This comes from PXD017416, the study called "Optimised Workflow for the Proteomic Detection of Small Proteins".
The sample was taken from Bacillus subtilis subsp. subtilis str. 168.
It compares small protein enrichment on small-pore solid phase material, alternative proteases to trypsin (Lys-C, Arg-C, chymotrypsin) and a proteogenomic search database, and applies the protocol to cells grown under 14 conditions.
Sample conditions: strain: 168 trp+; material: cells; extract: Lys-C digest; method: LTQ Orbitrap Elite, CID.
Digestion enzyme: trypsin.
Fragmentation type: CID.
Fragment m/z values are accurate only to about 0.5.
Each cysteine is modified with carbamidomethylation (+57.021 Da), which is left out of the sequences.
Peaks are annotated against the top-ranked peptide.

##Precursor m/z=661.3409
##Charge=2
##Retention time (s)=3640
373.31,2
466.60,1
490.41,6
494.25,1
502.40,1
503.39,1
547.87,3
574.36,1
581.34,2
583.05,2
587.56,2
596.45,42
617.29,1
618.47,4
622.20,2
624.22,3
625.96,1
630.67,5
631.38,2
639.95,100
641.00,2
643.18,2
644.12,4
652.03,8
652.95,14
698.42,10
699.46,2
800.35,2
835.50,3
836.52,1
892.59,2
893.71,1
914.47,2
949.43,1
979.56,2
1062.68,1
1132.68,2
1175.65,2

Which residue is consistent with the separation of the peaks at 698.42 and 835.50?
gap=137.08; residue=histidine (H); residue mass=137.06

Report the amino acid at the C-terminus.
It is lysine (K).

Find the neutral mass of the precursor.
Mass (neutral) 1320.667 Da, computed as (m/z − 1.00728) × 2.

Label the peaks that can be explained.
596.45 = y11++, 698.42 = y6+, 490.41 = y9++, 624.22 = b6+, 547.87 = y10++, 835.50 = y7+, 699.46 = y6+ iso1, 373.31 = y3+, 949.43 = b9+, 836.52 = y7+ iso1

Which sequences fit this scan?
(+43.01)-SPDSGHPVELIK [85%]

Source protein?
Methionine--tRNA ligase (metG, P37465), residues 158 to 169.

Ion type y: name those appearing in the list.
y3, y6, y7, y9, y10 and y11.

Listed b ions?
b6 and b9.

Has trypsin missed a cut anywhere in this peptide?
Count: 0.